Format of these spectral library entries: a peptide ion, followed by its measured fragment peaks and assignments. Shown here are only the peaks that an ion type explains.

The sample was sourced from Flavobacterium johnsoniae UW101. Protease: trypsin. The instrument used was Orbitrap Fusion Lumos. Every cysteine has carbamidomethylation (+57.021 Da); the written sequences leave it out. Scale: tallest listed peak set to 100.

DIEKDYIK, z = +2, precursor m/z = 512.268
129.101 58 y1-H2O
130.085 35 y1-NH3
136.075 19 immonium Y
147.112 59 y1
201.122 100 a2
229.117 15 b2
423.258 12 y3
454.756 9 y7²⁺
538.284 10 y4
601.279 10 b5
666.379 18 y5
764.336 9 b6
777.406 10 y6-H2O
795.416 59 y6
859.410 12 b7-H2O
How sure: near certain, 99%

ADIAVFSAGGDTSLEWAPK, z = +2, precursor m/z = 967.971
157.133 5 int(IA-CO)
159.091 5 immonium W
171.112 11 int(AV)
185.127 13 int(IA)
187.070 5 b2
201.122 6 int(SL)
226.154 11 y2-H2O
229.117 7 int(DI)
244.164 69 y2
272.159 9 a3
284.195 7 int(IAV)
300.154 100 b3
315.201 27 y3
318.180 4 int(AVF)
343.196 13 a4
371.191 70 b4
399.222 9 int(DIAV)
442.264 9 a5
470.259 12 b5
501.279 29 y4
630.322 14 y5
743.405 5 y6
830.433 4 y7
931.484 11 y8
1103.531 6 y10
1160.551 27 y11
1231.587 14 y12
1318.618 22 y13
1465.685 17 y14
How sure: near certain, 99%